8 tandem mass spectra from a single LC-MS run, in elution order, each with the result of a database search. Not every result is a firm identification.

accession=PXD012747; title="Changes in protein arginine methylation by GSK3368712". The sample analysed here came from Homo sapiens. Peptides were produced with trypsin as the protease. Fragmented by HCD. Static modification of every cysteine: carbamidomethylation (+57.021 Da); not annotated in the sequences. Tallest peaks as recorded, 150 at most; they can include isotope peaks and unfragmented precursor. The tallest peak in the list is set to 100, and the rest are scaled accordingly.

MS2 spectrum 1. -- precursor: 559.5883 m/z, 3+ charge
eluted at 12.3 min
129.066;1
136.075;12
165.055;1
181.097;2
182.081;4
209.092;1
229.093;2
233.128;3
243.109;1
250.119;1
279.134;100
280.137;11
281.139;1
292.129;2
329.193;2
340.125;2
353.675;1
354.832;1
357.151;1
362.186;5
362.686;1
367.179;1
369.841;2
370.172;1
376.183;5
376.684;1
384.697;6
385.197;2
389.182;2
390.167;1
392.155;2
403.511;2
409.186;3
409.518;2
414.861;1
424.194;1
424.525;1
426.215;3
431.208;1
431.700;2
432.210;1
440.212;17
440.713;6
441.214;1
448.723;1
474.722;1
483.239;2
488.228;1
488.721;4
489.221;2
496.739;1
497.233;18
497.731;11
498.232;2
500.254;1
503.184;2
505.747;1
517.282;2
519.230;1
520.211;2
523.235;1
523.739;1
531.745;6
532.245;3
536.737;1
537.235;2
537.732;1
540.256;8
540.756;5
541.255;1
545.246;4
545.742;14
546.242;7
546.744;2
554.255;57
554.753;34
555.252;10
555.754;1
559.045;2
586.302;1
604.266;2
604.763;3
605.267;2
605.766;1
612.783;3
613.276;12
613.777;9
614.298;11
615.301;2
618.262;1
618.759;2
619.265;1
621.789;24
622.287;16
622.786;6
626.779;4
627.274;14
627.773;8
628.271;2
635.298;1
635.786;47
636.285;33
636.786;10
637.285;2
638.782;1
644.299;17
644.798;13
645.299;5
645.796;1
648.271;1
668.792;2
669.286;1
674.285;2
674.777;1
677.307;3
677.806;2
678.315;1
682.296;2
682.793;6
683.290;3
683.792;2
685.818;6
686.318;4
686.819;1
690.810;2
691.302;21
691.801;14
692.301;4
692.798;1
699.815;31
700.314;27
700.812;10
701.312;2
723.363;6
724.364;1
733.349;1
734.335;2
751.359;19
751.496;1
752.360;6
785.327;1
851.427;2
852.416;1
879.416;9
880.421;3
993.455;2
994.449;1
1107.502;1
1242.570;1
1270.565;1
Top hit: ASR[+14.0157]GGGNHQNNYQPY 0.99
Fragment annotation: 182.081 = y1; 279.134 = y2; 329.193 = b3; 500.254 = b6; 614.298 = b7; 751.359 = b8; 376.183 = b8^2+; 879.416 = b9; 440.212 = b9^2+; 993.455 = b10; 497.233 = b10^2+; 1107.502 = b11; 554.255 = b11^2+; 1270.565 = b12; 635.786 = b12^2+; 699.815 = b13^2+; 389.182 = y3-H2O; 390.167 = y3-NH3; 733.349 = b8-H2O; 734.335 = b8-NH3; 367.179 = b8-H2O^2+; 431.208 = b9-H2O^2+; 431.700 = b9-NH3^2+; 488.228 = b10-H2O^2+; 488.721 = b10-NH3^2+; 545.246 = b11-H2O^2+; 545.742 = b11-NH3^2+; 626.779 = b12-H2O^2+; 627.274 = b12-NH3^2+; 690.810 = b13-H2O^2+; 691.302 = b13-NH3^2+; 586.302 = a7; 723.363 = a8; 851.427 = a9; 1242.570 = a12; 229.093 = int NN; 243.109 = int QN; 292.129 = int YQ; 357.151 = int QNN; 392.155 = int NNY; 520.211 = int QNNY; 136.075 = immonium Y; 280.137 = y2 13C; 281.139 = y2 13C2; 376.684 = b8^2+ 13C; 440.713 = b9^2+ 13C; 441.214 = b9^2+ 13C2; 489.221 = b10-NH3^2+ 13C; 497.731 = b10^2+ 13C; 498.232 = b10^2+ 13C2; 546.242 = b11-NH3^2+ 13C; 546.744 = b11-NH3^2+ 13C2; 554.753 = b11^2+ 13C; 555.252 = b11^2+ 13C2; 555.754 = b11^2+ 13C3; 615.301 = b7 13C; 627.773 = b12-NH3^2+ 13C; 628.271 = b12-NH3^2+ 13C2; 636.285 = b12^2+ 13C; 636.786 = b12^2+ 13C2; 637.285 = b12^2+ 13C3; 691.801 = b13-NH3^2+ 13C; 692.301 = b13-NH3^2+ 13C2; 692.798 = b13-NH3^2+ 13C3; 700.314 = b13^2+ 13C; 700.812 = b13^2+ 13C2; 701.312 = b13^2+ 13C3; 724.364 = a8 13C; 752.360 = b8 13C; 880.421 = b9 13C

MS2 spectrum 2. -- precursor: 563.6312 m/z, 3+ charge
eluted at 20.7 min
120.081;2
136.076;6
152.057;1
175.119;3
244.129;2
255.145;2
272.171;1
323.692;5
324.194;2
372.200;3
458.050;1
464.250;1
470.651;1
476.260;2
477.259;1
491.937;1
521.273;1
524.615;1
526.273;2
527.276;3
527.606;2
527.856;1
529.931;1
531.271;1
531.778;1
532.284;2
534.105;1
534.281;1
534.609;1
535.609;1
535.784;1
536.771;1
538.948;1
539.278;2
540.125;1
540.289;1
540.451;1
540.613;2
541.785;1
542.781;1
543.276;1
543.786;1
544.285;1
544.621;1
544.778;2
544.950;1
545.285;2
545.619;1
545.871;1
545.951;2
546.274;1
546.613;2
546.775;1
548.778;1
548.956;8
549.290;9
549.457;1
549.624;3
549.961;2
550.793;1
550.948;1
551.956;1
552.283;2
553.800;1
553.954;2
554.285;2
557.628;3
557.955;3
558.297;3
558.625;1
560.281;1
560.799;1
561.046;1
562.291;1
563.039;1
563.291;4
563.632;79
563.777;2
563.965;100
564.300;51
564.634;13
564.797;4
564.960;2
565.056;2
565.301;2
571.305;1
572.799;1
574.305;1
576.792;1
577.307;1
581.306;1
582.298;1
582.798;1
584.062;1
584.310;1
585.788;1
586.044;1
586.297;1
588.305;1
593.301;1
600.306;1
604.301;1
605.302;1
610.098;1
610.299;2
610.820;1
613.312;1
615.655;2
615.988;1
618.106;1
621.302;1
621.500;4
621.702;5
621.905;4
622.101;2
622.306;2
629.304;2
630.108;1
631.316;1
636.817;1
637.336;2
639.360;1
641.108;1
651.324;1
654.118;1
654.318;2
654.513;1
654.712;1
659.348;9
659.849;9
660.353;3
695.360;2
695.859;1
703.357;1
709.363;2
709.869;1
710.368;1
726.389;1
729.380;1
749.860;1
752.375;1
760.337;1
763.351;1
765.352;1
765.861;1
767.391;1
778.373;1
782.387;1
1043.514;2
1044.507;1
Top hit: TNRPGISTTDR[+14.0157]GFPR 0.98
Fragment annotation: 175.119 = y1; 272.171 = y2; 476.260 = y4; 323.692 = y5^2+; 610.820 = y11^2+; 659.348 = y12^2+; 491.937 = y13^3+; 372.200 = b3; 526.273 = b5; 639.360 = b6; 726.389 = b7; 1043.514 = b10; 709.363 = b13^2+; 255.145 = y2-NH3; 557.628 = prec-H2O^3+; 557.955 = prec-NH3^3+; 563.632 = prec^3+; 120.081 = immonium F; 324.194 = y5^2+ 13C; 477.259 = y4 13C; 563.965 = prec^3+ 13C; 564.300 = prec^3+ 13C2; 564.634 = prec^3+ 13C3; 659.849 = y12^2+ 13C; 660.353 = y12^2+ 13C2; 709.869 = b13^2+ 13C; 710.368 = b13^2+ 13C2

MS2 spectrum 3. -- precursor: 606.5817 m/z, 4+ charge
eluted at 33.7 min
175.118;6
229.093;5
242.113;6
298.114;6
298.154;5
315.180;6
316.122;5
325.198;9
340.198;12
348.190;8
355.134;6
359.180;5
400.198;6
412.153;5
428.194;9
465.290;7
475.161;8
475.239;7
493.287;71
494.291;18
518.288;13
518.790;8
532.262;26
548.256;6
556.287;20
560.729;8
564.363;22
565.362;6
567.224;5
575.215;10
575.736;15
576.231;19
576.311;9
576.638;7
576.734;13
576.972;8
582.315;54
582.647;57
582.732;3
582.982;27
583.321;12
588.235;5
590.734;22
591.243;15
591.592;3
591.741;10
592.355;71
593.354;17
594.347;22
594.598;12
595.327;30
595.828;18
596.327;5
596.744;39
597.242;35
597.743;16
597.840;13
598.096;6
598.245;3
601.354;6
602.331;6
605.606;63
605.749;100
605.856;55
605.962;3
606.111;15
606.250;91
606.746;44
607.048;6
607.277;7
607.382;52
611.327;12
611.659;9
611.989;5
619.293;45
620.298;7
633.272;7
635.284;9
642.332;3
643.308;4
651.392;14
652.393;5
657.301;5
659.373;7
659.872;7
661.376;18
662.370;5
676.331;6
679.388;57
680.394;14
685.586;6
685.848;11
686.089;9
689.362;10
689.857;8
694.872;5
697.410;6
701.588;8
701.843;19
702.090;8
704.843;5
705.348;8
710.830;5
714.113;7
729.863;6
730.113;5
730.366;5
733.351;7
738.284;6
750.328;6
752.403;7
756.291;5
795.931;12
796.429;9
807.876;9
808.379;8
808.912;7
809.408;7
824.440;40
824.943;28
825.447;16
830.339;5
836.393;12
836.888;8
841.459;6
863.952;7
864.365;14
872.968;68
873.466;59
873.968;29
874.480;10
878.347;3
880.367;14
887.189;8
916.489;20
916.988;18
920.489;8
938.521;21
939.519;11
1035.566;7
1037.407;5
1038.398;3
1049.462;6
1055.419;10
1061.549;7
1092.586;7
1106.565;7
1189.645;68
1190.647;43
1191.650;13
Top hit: RPAPAVSPGSWKPGPPGSPR[+14.0157]PWK 0.98
Fragment annotation: 697.410 = y5; 841.459 = y7; 938.521 = y8; 1035.566 = y9; 518.288 = y9^2+; 1092.586 = y10; 1189.645 = y11; 595.327 = y11^2+; 659.373 = y12^2+; 752.403 = y13^2+; 795.931 = y14^2+; 824.440 = y15^2+; 872.968 = y16^2+; 582.315 = y16^3+; 916.489 = y17^2+; 611.327 = y17^3+; 325.198 = b3; 493.287 = b5; 592.355 = b6; 679.388 = b7; 340.198 = b7^2+; 920.489 = b10; 1106.565 = b11; 694.872 = b14^2+; 863.952 = b18^2+; 576.311 = b18^3+; 315.180 = y2-H2O; 661.376 = b7-H2O; 662.370 = b7-NH3; 465.290 = a5; 564.363 = a6; 651.392 = a7; 602.331 = prec-NH3^4+; 242.113 = int SPG; 428.194 = int PGSW; 556.287 = int PGSWK; 494.291 = b5 13C; 518.790 = y9^2+ 13C; 565.362 = a6 13C; 582.647 = y16^3+ 13C; 582.982 = y16^3+ 13C2; 583.321 = y16^3+ 13C3; 593.354 = b6 13C; 595.828 = y11^2+ 13C; 596.327 = y11^2+ 13C2; 611.659 = y17^3+ 13C; 611.989 = y17^3+ 13C2; 652.393 = a7 13C; 659.872 = y12^2+ 13C; 680.394 = b7 13C; 796.429 = y14^2+ 13C; 824.943 = y15^2+ 13C; 825.447 = y15^2+ 13C2; 873.466 = y16^2+ 13C; 873.968 = y16^2+ 13C2; 916.988 = y17^2+ 13C; 939.519 = y8 13C; 1190.647 = y11 13C; 1191.650 = y11 13C2

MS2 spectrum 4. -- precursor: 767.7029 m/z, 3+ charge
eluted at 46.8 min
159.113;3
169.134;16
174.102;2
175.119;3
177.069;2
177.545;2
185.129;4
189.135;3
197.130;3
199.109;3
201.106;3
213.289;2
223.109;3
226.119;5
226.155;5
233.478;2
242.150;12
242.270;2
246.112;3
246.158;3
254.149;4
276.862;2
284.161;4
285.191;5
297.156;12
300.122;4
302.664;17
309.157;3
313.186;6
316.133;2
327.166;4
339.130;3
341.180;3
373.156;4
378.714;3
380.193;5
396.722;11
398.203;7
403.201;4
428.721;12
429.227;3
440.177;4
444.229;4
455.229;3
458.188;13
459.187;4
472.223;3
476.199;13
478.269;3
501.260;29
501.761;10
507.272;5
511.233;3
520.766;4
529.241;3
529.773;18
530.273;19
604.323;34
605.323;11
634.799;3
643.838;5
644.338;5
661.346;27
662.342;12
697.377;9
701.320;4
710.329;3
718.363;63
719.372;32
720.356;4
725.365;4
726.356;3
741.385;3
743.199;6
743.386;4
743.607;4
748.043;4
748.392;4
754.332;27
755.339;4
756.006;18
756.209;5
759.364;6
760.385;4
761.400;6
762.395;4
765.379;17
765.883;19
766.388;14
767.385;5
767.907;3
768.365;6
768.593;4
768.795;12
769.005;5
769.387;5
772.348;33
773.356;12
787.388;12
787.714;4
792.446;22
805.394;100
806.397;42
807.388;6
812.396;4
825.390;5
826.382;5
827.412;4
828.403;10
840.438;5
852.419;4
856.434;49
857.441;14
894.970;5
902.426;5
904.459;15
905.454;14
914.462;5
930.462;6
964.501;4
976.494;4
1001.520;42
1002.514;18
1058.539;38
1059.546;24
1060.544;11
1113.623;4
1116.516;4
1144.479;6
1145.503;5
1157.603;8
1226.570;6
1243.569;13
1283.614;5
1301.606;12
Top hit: TGSETPQAPMSGVGPVSGGPGGFGR[+14.0157] 0.99
Fragment annotation: 189.135 = y1; 246.158 = y2; 507.272 = y5; 604.323 = y6; 302.664 = y6^2+; 661.346 = y7; 718.363 = y8; 805.394 = y9; 403.201 = y9^2+; 904.459 = y10; 1001.520 = y11; 501.260 = y11^2+; 1058.539 = y12; 529.773 = y12^2+; 1157.603 = y13; 765.379 = y17^2+; 246.112 = b3; 476.199 = b5; 701.320 = b7; 772.348 = b8; 1144.479 = b12; 1243.569 = b13; 787.388 = y9-H2O; 444.229 = y10-NH3^2+; 520.766 = y12-H2O^2+; 458.188 = b5-H2O; 754.332 = b8-H2O; 169.134 = int PV-CO; 197.130 = int PV; 199.109 = int TP; 226.119 = int PQ; 254.149 = int VGP; 284.161 = int PVS; 297.156 = int PQA; 309.157 = int TPQ-H2O; 316.133 = int PMS; 327.166 = int TPQ; 341.180 = int GPVS; 373.156 = int PMSG; 398.203 = int TPQA; 472.223 = int PMSGV; 529.241 = int PMSGVG; 459.187 = b5-H2O 13C; 501.761 = y11^2+ 13C; 530.273 = y12^2+ 13C; 605.323 = y6 13C; 719.372 = y8 13C; 755.339 = b8-H2O 13C; 765.883 = y17^2+ 13C; 766.388 = y17^2+ 13C2; 773.356 = b8 13C; 806.397 = y9 13C; 905.454 = y10 13C; 1059.546 = y12 13C; 1060.544 = y12 13C2

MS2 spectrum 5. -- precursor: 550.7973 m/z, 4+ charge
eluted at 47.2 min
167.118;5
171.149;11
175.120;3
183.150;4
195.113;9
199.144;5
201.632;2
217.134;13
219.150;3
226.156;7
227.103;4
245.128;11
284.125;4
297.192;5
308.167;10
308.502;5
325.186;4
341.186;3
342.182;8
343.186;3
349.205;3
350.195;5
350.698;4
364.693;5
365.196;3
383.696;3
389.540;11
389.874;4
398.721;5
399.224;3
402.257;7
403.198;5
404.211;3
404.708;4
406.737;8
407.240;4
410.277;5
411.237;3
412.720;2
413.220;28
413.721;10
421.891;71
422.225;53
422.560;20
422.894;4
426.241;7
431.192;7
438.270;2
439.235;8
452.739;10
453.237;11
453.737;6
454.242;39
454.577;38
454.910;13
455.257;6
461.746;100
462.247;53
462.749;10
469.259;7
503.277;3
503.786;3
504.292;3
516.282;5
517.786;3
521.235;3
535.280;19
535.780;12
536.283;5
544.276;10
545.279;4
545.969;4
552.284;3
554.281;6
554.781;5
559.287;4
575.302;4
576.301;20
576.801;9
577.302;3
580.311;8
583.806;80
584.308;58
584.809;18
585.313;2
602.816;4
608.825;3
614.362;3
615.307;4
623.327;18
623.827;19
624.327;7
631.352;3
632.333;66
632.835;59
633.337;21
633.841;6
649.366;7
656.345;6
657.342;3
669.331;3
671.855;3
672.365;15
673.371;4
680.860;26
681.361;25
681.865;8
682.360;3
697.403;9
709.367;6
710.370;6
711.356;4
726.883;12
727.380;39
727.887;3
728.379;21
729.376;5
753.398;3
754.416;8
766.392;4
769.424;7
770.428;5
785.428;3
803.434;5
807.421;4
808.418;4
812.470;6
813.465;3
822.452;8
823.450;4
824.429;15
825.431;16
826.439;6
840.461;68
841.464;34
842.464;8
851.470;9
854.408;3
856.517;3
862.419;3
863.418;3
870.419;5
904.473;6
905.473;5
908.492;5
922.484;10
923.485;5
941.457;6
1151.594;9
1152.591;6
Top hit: APKPEGFLPPPFPPPGGDR[+14.0157]GR 0.95
Fragment annotation: 175.120 = y1; 402.257 = y3; 201.632 = y3^2+; 364.693 = y7^2+; 825.431 = y8; 413.220 = y8^2+; 922.484 = y9; 461.746 = y9^2+; 308.167 = y9^3+; 535.280 = y10^2+; 583.806 = y11^2+; 389.540 = y11^3+; 632.333 = y12^2+; 421.891 = y12^3+; 680.860 = y13^2+; 454.242 = y13^3+; 297.192 = b3; 580.311 = b6; 727.380 = b7; 840.461 = b8; 469.259 = b9^2+; 517.786 = b10^2+; 785.428 = b15^2+; 711.356 = y7-NH3; 807.421 = y8-H2O; 404.211 = y8-H2O^2+; 404.708 = y8-NH3^2+; 904.473 = y9-H2O; 452.739 = y9-H2O^2+; 453.237 = y9-NH3^2+; 623.327 = y12-H2O^2+; 671.855 = y13-H2O^2+; 709.367 = b7-H2O; 822.452 = b8-H2O; 812.470 = a8; 167.118 = int PP-CO; 195.113 = int PP; 217.134 = int PF-CO; 226.156 = int PK; 227.103 = int PE; 245.128 = int PF; 284.125 = int PEG; 342.182 = int PPF; 431.192 = int PEGF; 439.235 = int PPPF; 521.235 = int PPPGGD; 536.283 = int PPPFP; 544.276 = int PEGFL; 633.337 = int PPPFPP; 656.345 = int PKPEGF; 308.502 = y9^3+ 13C; 343.186 = int PPF 13C; 365.196 = y7^2+ 13C; 389.874 = y11^3+ 13C; 413.721 = y8^2+ 13C; 422.225 = y12^3+ 13C; 422.560 = y12^3+ 13C2; 422.894 = y12^3+ 13C3; 453.737 = y9-NH3^2+ 13C; 454.577 = y13^3+ 13C; 454.910 = y13^3+ 13C2; 462.247 = y9^2+ 13C; 462.749 = y9^2+ 13C2; 535.780 = y10^2+ 13C; 545.279 = int PEGFL 13C; 584.308 = y11^2+ 13C; 584.809 = y11^2+ 13C2; 585.313 = y11^2+ 13C3; 623.827 = y12-H2O^2+ 13C; 624.327 = y12-H2O^2+ 13C2; 632.835 = y12^2+ 13C; 657.342 = int PKPEGF 13C; 681.361 = y13^2+ 13C; 681.865 = y13^2+ 13C2; 682.360 = y13^2+ 13C3; 710.370 = b7-H2O 13C; 728.379 = b7 13C; 729.376 = b7 13C2; 808.418 = y8-H2O 13C; 823.450 = b8-H2O 13C; 826.439 = y8 13C; 841.464 = b8 13C; 842.464 = b8 13C2; 905.473 = y9-H2O 13C; 923.485 = y9 13C

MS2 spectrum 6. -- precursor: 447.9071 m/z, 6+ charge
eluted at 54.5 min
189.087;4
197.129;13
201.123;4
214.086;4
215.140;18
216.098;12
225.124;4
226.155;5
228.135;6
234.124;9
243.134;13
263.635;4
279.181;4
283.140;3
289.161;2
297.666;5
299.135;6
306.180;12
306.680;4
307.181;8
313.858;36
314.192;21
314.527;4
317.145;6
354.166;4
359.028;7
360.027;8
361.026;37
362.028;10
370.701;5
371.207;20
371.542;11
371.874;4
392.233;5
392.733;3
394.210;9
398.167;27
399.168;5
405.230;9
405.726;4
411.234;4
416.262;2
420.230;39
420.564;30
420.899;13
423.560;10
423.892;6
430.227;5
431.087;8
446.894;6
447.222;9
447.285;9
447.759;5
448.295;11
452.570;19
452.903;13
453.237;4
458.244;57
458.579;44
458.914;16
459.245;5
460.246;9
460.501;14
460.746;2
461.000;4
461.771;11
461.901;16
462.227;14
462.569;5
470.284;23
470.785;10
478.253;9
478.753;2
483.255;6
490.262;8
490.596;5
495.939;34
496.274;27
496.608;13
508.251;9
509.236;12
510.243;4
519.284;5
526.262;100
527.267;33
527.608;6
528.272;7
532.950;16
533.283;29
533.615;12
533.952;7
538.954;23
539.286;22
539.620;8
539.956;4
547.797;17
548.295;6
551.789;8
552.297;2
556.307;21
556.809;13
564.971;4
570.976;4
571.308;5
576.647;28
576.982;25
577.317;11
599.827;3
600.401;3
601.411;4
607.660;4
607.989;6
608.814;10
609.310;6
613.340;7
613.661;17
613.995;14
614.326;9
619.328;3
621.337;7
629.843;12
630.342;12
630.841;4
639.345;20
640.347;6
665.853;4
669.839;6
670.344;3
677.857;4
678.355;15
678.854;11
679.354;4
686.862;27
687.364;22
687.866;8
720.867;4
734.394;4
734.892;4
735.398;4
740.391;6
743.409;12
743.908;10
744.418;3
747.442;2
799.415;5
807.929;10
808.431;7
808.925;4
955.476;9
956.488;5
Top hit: KPANDITSQLEINFGDLGR[+14.0157]PGRGGR 0.50 or KPANDITSQLEINFGDLGRPGR[+14.0157]GGR 0.50
The doubt is over which residue is modified.
Fragment annotation for the leading candidate: 289.161 = y3; 470.284 = y9^2+; 313.858 = y9^3+; 556.307 = y11^2+; 371.207 = y11^3+; 629.843 = y12^2+; 420.230 = y12^3+; 686.862 = y13^2+; 458.244 = y13^3+; 743.409 = y14^2+; 495.939 = y14^3+; 807.929 = y15^2+; 538.954 = y15^3+; 576.647 = y16^3+; 619.328 = y17^3+; 226.155 = b2; 411.234 = b4; 526.262 = b5; 263.635 = b5^2+; 639.345 = b6; 740.391 = b7; 370.701 = b7^2+; 955.476 = b9; 243.134 = y5-NH3^2+; 405.230 = y8-NH3^2+; 461.771 = y9-NH3^2+; 519.284 = y10-NH3^2+; 547.797 = y11-NH3^2+; 677.857 = y13-H2O^2+; 678.355 = y13-NH3^2+; 734.394 = y14-H2O^2+; 734.892 = y14-NH3^2+; 799.415 = y15-NH3^2+; 279.181 = b3-H2O; 394.210 = b4-NH3; 508.251 = b5-H2O; 509.236 = b5-NH3; 621.337 = b6-H2O; 189.087 = int TS; 197.129 = int IT-H2O; 215.140 = int IT; 216.098 = int SQ; 228.135 = int IN; 283.140 = int PAN; 299.135 = int TSQ-H2O; 317.145 = int TSQ; 398.167 = int PAND; 430.227 = int ITSQ; 314.192 = y9^3+ 13C; 314.527 = y9^3+ 13C2; 371.542 = y11^3+ 13C; 371.874 = y11^3+ 13C2; 399.168 = int PAND 13C; 420.564 = y12^3+ 13C; 420.899 = y12^3+ 13C2; 458.579 = y13^3+ 13C; 458.914 = y13^3+ 13C2; 459.245 = y13^3+ 13C3; 470.785 = y9^2+ 13C; 496.274 = y14^3+ 13C; 496.608 = y14^3+ 13C2; 510.243 = b5-NH3 13C; 527.267 = b5 13C; 528.272 = b5 13C2; 539.286 = y15^3+ 13C; 539.620 = y15^3+ 13C2; 539.956 = y15^3+ 13C3; 548.295 = y11-NH3^2+ 13C; 556.809 = y11^2+ 13C; 576.982 = y16^3+ 13C; 577.317 = y16^3+ 13C2; 630.342 = y12^2+ 13C; 630.841 = y12^2+ 13C2; 640.347 = b6 13C; 678.854 = y13-NH3^2+ 13C; 679.354 = y13-NH3^2+ 13C2; 687.364 = y13^2+ 13C; 687.866 = y13^2+ 13C2; 735.398 = y14-NH3^2+ 13C; 743.908 = y14^2+ 13C; 808.431 = y15^2+ 13C

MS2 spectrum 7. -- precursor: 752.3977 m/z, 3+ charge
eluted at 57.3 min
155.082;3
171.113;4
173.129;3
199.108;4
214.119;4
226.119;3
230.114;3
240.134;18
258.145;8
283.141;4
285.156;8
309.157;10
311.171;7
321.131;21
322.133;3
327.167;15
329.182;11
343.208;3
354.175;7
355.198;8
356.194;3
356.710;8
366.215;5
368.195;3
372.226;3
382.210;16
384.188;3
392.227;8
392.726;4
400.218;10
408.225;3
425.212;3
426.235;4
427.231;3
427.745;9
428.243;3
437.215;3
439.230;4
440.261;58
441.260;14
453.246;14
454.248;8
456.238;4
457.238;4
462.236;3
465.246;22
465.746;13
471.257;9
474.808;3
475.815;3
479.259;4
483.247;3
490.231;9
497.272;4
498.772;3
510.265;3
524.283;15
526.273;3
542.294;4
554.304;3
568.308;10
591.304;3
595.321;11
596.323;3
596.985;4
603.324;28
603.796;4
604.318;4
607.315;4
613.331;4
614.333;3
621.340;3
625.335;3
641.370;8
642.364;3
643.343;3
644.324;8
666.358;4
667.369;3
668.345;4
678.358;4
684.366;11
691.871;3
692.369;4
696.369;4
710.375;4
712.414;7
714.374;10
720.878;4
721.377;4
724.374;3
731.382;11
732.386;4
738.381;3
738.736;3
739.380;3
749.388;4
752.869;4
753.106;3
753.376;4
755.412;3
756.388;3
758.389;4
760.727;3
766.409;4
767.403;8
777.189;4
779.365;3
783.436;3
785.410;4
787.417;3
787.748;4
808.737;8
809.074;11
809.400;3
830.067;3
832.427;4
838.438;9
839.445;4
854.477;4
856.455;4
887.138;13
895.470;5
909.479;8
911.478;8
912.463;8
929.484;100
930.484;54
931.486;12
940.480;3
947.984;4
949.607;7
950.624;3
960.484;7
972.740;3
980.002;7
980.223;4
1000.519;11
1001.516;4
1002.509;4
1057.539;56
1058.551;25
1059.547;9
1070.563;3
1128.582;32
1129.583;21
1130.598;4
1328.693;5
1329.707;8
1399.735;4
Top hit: GTVAAAAAAATASIAGAPTQYPPGR[+14.0157] 0.99
Fragment annotation: 343.208 = y3; 440.261 = y4; 603.324 = y5; 731.382 = y6; 832.427 = y7; 929.484 = y8; 465.246 = y8^2+; 1000.519 = y9; 1057.539 = y10; 1128.582 = y11; 621.340 = y12^2+; 1328.693 = y13; 1399.735 = y14; 258.145 = b3; 329.182 = b4; 400.218 = b5; 471.257 = b6; 542.294 = b7; 613.331 = b8; 684.366 = b9; 755.412 = b10; 856.455 = b11; 911.478 = y8-H2O; 912.463 = y8-NH3; 456.238 = y8-H2O^2+; 240.134 = b3-H2O; 311.171 = b4-H2O; 382.210 = b5-H2O; 453.246 = b6-H2O; 524.283 = b7-H2O; 595.321 = b8-H2O; 666.358 = b9-H2O; 838.438 = b11-H2O; 909.479 = b12-H2O; 372.226 = a5; 155.082 = int PG; 171.113 = int VA; 199.108 = int PT; 214.119 = int AAA; 226.119 = int GAP; 230.114 = int TQ; 285.156 = int AAAA; 309.157 = int PTQ-H2O; 327.167 = int PTQ; 490.231 = int PTQY; 441.260 = y4 13C; 454.248 = b6-H2O 13C; 465.746 = y8^2+ 13C; 596.323 = b8-H2O 13C; 614.333 = b8 13C; 732.386 = y6 13C; 839.445 = b11-H2O 13C; 930.484 = y8 13C; 931.486 = y8 13C2; 1001.516 = y9 13C; 1058.551 = y10 13C; 1059.547 = y10 13C2; 1129.583 = y11 13C

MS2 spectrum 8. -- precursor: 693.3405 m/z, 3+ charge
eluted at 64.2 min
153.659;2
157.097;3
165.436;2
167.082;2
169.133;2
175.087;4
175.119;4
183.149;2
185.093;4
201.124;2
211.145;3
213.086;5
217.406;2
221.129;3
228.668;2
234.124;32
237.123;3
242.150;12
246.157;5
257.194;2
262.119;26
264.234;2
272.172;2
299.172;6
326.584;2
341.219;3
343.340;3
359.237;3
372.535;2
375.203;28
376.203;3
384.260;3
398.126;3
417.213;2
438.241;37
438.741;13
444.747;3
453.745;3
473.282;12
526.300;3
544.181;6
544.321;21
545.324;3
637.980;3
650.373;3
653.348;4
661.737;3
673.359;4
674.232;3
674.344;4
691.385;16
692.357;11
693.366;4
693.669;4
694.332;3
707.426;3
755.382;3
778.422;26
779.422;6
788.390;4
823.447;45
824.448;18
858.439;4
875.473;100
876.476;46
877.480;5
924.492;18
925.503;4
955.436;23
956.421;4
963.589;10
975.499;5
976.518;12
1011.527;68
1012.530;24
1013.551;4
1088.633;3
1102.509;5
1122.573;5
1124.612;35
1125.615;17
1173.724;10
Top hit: LQGINCGPDFTPSFANLGR[+14.0157] 0.99
Fragment annotation: 246.157 = y2; 359.237 = y3; 473.282 = y4; 544.321 = y5; 691.385 = y6; 778.422 = y7; 875.473 = y8; 438.241 = y8^2+; 976.518 = y9; 242.150 = b2; 299.172 = b3; 526.300 = b5; 955.436 = b9; 1102.509 = b10; 858.439 = y8-NH3; 157.097 = int PS-CO; 167.082 = int PS-H2O; 185.093 = int PS; 213.086 = int PD; 438.741 = y8^2+ 13C; 545.324 = y5 13C; 779.422 = y7 13C; 876.476 = y8 13C; 877.480 = y8 13C2